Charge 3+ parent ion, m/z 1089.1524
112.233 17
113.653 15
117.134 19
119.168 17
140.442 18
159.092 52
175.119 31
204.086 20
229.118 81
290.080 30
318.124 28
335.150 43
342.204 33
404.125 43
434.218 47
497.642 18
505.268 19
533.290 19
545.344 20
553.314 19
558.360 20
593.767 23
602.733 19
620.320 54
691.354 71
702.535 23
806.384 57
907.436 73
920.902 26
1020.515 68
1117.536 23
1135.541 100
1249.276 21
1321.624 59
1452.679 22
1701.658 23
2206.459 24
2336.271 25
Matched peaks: 175.119 [y(1)+], 335.150 [y(2)+], 434.218 [y(3)+], 533.290 [y(4)+], 620.320 [y(5)+], 691.354 [y(6)+], 806.384 [y(7)+], 907.436 [y(8)+], 1020.515 [y(9)+], 1135.541 [y(10)+], 1321.624 [y(11)+], 1452.679 [y(12)+], 229.118 [b(2)+], 342.204 [b(3)+], 505.268 [b(4)+], 318.124 [y(2)-NH3+], 1117.536 [y(10)-H2O+], 290.080 [internal-C[Carbamidomethyl]E], 404.125 [internal-C[Carbamidomethyl]EN], 159.092 [imm(W)]
Proposed peptides:
  VEIYYNGQWGTVC[Carbamidomethyl]ENMWDLTDASVVC[Carbamidomethyl]R, probability 99%
Elemental formula: C142H209N37O46S3
Error: +1.2 ppm
Matched intensity: 72%
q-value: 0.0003
Order not shown by the fragments: V1-E2, Y5-N15

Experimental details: Digest: trypsin. MS used: Q Exactive.